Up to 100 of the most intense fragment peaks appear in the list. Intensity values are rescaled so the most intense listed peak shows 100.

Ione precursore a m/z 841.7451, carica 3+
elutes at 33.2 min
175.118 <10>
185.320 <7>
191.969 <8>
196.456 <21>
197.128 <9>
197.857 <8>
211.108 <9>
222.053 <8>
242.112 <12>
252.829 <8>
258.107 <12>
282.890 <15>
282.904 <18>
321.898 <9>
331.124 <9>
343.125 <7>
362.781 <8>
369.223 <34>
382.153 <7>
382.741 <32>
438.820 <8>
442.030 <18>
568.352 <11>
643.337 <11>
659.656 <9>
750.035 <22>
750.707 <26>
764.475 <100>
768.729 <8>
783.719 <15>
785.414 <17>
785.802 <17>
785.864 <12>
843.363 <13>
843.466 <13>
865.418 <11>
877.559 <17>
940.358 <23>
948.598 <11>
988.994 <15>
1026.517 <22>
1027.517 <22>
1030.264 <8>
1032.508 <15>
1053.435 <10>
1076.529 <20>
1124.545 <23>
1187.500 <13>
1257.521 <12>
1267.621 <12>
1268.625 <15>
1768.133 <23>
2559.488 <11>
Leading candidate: SSTPSSSSSSSSSSSSSAALPVAKPPR
ID confidence: highly likely, 90%
Error: +1.5 ppm; Bond coverage: 10 of 26; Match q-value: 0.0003; Source protein: Phosphatase and actin regulator 4 (LOC115578915, A0A671UT62); Species: Sparus aurata; Neutral mass: 2522.213 Da; Order taken from the database: P4-S5, S7-A18, P21-V22, A23-K24
Annotated peaks:
175.118 → y1
369.223 → y3
568.352 → y5
764.475 → y7
382.741 → y7(2+)
877.559 → y8
948.598 → y9
988.994 → y21(2+)
1032.508 → y22(2+)
1124.545 → y24(2+)
750.035 → y24(3+)
783.719 → y25(3+)
258.107 → b3-18

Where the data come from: Species: Sparus aurata. Sample conditions: material: skin mucus; treatment: hypoxia. The protein sample was treated with trypsin for digestion. Instrument for these spectra: Q Exactive.